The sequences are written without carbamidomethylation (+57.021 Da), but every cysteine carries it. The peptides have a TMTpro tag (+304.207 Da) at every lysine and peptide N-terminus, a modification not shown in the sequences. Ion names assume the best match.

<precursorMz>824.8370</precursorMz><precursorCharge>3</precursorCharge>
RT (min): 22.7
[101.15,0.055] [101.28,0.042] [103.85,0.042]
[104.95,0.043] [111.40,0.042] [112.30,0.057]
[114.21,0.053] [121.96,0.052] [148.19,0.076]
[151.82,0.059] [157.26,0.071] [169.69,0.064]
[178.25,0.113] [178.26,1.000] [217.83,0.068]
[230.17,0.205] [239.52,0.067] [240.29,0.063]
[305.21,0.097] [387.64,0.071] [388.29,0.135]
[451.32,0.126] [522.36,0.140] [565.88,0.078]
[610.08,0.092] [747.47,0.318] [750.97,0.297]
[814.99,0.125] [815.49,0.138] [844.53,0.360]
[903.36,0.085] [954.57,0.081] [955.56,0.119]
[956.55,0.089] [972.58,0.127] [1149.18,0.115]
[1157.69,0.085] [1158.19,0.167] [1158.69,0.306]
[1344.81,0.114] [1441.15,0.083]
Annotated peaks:
451.32	y1+
522.36	y2+
747.47	y4+
844.53	y5+
972.58	y6+
750.97	b5++
814.99	b6++
955.56	y6-NH3+
305.21	whole tag
815.49	b6++ isotope
Proposed sequence: DKKTDQPPQAK 0.99
Modified residues: only the fixed ones
Precursor error: +1.5 ppm
Backbone bonds with an ion: 5 of 10
Precursor neutral mass: 2471.489 Da

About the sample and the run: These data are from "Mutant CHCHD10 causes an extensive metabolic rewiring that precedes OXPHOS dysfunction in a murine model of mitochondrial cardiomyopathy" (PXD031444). Species: Mus musculus. Experimental condition: material: heart. The protein sample was treated with trypsin for digestion. Fragmentation: HCD; instrument: Orbitrap Fusion Lumos.